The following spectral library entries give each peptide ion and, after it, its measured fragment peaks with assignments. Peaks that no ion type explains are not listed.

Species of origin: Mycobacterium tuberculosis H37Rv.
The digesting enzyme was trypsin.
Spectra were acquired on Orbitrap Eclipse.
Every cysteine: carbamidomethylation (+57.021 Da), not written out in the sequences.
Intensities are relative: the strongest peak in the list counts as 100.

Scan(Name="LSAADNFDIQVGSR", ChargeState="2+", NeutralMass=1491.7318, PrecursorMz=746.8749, msms=[(774.413, 100, "y7"), (1150.551, 89, "y10"), (659.387, 71, "y6"), (1035.522, 67, "y9"), (921.480, 60, "y8"), (254.151, 55, "b3-H2O"), (319.173, 50, "y3"), (546.302, 49, "y5"), (1221.591, 45, "y11"), (418.242, 34, "y4"), (183.113, 31, "b2-H2O"), (175.119, 30, "y1"), (1292.625, 26, "y12"), (201.124, 19, "b2"), (173.129, 16, "a2"), (258.108, 14, "int AAD"), (555.246, 11, "b6-NH3"), (230.114, 11, "int SAA"), (159.077, 10, "int SA"), (345.141, 8, "int SAAD"), (120.081, 8, "Imm-F"), (1379.659, 8, "y13"), (262.150, 7, "y2"), (272.161, 7, "b3")])
ID confidence: almost certain